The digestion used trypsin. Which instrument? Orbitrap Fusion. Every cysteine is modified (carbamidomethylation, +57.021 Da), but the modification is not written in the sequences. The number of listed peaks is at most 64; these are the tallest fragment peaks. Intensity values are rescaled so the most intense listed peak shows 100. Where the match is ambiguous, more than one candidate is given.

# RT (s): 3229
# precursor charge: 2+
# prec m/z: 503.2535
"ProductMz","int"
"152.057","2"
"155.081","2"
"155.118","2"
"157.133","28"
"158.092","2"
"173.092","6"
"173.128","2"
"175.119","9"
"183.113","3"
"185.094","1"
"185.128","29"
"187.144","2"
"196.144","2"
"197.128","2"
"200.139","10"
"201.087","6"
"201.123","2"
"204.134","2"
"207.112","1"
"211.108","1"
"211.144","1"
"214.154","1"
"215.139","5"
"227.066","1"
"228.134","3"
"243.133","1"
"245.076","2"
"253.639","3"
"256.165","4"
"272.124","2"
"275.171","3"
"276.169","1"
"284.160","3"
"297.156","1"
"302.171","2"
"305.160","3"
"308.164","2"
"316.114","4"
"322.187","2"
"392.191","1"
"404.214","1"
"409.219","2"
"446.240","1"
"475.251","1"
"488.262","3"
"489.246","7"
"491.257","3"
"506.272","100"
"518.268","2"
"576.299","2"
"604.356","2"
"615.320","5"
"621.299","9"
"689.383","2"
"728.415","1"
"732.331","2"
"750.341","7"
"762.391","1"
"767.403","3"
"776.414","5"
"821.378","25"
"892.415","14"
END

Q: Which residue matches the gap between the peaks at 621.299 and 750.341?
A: Delta = 129.042; match: glutamate (E) (residue mass 129.043).

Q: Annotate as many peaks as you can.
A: 175.119 y1 +R | 322.187 y2 +F | 409.219 y3 +S | 506.272 y4 +P | 253.639 y4 2+ | 621.299 y5 +D | 750.341 y6 +E | 821.378 y7 +A | 892.415 y8 +A | 185.128 b2 +LA | 256.165 b3 +A | 158.092 y1-NH3 | 305.160 y2-NH3 | 392.191 y3-NH3 | 488.262 y4-H2O | 489.246 y4-NH3 | 732.331 y6-H2O | 157.133 a2 | 173.092 int AE-CO | 201.087 int AE | 227.066 int ED-H2O | 245.076 int ED | 272.124 int AAE | 316.114 int AED

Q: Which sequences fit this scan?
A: LAAEDPSFR, 0.99
Another precursor seems to contribute: NLSLTAEAGK (2+), giving 204.134 y2 | 228.134 b2 | 275.171 y3 | 404.214 y4 | 475.251 y5 | 576.299 y6 | 689.383 y7 | 776.414 y8